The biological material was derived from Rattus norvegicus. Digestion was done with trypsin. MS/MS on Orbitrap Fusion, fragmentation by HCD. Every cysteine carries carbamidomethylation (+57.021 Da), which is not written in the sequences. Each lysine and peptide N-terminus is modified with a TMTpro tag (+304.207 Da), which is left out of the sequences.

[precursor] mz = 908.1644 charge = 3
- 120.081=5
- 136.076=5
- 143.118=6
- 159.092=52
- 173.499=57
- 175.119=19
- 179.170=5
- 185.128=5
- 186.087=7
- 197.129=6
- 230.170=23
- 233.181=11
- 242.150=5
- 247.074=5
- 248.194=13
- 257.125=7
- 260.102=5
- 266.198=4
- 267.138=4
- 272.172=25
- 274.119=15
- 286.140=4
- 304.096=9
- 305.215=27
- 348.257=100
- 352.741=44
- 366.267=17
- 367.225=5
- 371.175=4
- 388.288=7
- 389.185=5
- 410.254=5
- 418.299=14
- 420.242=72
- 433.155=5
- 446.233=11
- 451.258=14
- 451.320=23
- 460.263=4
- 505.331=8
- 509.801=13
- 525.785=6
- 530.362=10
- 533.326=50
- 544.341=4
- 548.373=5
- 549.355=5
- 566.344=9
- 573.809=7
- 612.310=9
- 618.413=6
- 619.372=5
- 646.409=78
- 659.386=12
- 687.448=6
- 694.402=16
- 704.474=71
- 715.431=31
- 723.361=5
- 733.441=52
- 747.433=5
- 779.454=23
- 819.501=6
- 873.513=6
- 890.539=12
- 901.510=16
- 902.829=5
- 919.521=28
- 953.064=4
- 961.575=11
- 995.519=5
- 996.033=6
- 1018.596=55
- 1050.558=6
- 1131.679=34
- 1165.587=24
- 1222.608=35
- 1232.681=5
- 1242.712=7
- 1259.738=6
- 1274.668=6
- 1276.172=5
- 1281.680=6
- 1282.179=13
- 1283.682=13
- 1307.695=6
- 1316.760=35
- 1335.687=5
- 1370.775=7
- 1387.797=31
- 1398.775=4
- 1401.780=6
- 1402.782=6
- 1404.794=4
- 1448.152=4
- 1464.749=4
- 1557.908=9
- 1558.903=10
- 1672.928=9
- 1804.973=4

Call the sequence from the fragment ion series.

Precursor at m/z 908.1644 and 3+, hence neutral mass 2721.471 Da.

Reading the y ions from the C-terminus, with water plus a proton (19.018) as the start:
y1 175.119: +156.101 = R
y2 272.172: +97.053 = P
y3 704.474: +432.302 = K(+304.21)
y4 819.501: +115.027 = D
y5 890.539: +71.038 = A
y6 961.575: +71.036 = A
y7 1018.596: +57.021 = G
y8 1131.679: +113.083 = L/I
y9 1259.738: +128.059 = Q
y10 1316.760: +57.022 = G
y11 1387.797: +71.037 = A
y13 1557.908: +170.111 = possibly A + V, or G + L/I (order not shown)
y14 1672.928: +115.020 = D
Remaining mass between the last y ion and MH+: 1049.55 = an unassigned stretch

b ions: N-terminus first, starting mass one proton (1.007):
b1 420.242: +419.235 = D with the terminal +304.21
b2 533.326: +113.084 = L/I
b3 646.409: +113.083 = L/I
b4 733.441: +87.032 = S
b5 919.521: +186.080 = W
b6 1050.558: +131.037 = M
b7 1165.587: +115.029 = D
b8 1222.608: +57.021 = G
b9 1335.687: +113.079 = L/I

Record: peptide DLLSWMDGIAGQIGAADKPR, matched; mass 2721.477 Da, calculated. The mass differences alone cannot distinguish L from I.

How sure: 0.99
Assigned peaks:
  646.409 b3+
  420.242 b1+
  704.474 y3+
  1018.596 y7+
  733.441 b4+
  159.092 Imm-W
  533.326 b2+
  352.741 y3++
  1316.760 y10+
  1222.608 b8+
  1131.679 y8+
  1387.797 y11+
  715.431 b4-H2O+
  919.521 b5+
  305.215 whole tag
  272.172 y2+
  1165.587 b7+
  779.454 y13++
  175.119 y1+
  901.510 b5-H2O+
  694.402 y11++
  274.119 int. SW
  509.801 y7++
  890.539 y5+
  961.575 y6+
  1558.903 y13+ M+1
  530.362 int. KP
  1557.908 y13+
  304.096 int. MDG
  1672.928 y14+
  566.344 y8++
  505.331 a2+
  186.087 int. GQ
  257.125 int. AGQ
  1370.775 y11-NH3+
  1242.712 y9-NH3+
  819.501 y4+
  1050.558 b6+
  687.448 y3-NH3+
  1259.738 y9+
  1307.695 a9+
  618.413 a3+
  873.513 y5-NH3+
  185.128 int. IA
  1335.687 b9+
  410.254 y4++
  247.074 int. MD
  242.150 int. QI
  995.519 y16++
  619.372 int. ADK
  433.155 int. WMD
  286.140 int. DGI